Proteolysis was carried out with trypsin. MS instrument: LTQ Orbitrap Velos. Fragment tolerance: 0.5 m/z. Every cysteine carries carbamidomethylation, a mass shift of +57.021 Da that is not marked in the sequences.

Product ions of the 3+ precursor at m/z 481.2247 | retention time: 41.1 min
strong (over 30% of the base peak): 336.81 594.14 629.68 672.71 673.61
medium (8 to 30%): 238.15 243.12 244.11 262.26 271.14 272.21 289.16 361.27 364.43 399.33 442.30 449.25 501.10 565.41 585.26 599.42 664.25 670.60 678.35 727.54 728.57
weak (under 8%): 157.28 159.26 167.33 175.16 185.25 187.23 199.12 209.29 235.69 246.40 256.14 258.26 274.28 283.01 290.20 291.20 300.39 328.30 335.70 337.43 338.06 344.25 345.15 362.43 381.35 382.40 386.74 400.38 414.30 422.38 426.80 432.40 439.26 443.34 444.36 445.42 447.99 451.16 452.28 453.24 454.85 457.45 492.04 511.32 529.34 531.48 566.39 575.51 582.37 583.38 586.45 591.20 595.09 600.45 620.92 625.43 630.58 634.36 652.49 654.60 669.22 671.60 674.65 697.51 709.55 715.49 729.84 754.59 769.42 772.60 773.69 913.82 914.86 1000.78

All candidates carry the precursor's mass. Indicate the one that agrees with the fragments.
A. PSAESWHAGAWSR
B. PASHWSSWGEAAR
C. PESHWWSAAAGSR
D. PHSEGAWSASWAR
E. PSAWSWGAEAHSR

PSAWSWGAEAHSR, choice E. b and y ions matched to peaks: 11 for A, 10 for B, 6 for C, 8 for D and 25 for E.

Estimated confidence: very high, 99%
Fragment ions:
175.16 → y1
262.26 → y2
399.33 → y3
599.42 → y5
727.54 → y7
364.43 → y7^2
501.10 → y9^2
594.14 → y10^2
629.68 → y11^2
672.71 → y12^2
449.25 → y12^3
185.25 → b2
256.14 → b3
442.30 → b4
529.34 → b5
715.49 → b6
238.15 → b3-H2O
511.32 → b5-H2O
159.26 → imm W
400.38 → y3 13C
443.34 → b4 13C
600.45 → y5 13C
728.57 → y7 13C